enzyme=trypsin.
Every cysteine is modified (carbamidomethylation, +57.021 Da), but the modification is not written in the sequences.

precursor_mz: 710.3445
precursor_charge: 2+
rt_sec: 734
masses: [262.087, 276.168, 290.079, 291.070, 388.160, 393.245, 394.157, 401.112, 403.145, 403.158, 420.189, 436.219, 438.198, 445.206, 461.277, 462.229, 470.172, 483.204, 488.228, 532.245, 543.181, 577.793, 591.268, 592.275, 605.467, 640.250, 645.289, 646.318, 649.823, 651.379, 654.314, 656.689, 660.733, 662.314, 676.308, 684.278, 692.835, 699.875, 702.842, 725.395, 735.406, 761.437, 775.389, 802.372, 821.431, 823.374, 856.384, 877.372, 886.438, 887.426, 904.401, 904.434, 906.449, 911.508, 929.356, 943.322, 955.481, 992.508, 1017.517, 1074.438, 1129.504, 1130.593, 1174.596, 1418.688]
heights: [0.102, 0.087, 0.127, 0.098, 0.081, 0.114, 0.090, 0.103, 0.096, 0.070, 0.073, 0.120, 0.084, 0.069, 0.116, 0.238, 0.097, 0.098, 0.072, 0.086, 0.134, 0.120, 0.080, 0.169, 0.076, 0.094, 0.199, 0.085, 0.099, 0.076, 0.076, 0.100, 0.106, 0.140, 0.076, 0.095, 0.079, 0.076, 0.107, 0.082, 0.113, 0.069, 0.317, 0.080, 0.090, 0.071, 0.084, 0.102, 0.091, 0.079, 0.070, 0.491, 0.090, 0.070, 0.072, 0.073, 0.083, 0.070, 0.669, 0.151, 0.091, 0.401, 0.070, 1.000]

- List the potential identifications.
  {"CEILELAEEGTR": 0.99}

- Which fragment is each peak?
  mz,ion
276.168,y2 +TR
462.229,y4 +EG
591.268,y5 +E
662.314,y6 +A
775.389,y7 +L
904.434,y8 +E
1017.517,y9 +L
1130.593,y10 +I
290.079,b2 +CE
403.158,b3 +I
645.289,b5 +LE
445.206,y4-NH3
262.087,a2

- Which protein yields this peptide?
  Tudor domain-containing protein 6 (Tdrd6, P61407), residues 2047 to 2058.